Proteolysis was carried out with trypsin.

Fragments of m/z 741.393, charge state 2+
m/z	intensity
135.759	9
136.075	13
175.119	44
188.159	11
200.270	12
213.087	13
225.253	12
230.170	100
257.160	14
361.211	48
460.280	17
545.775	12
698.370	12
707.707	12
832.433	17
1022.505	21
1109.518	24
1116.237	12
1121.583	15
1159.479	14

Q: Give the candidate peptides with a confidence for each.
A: (tmt)-MVWEGYNVVR, 0.99

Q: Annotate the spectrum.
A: {"230.170": "tag ion", "361.211": "b_1+", "175.119": "y_1+", "1109.518": "b_7+", "1022.505": "y_8+", "460.280": "b_2+", "832.433": "b_5+", "1121.583": "y_9+", "257.160": "y_2-NH3+", "136.075": "imm. Y"}

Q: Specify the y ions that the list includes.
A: y1, y8 and y9.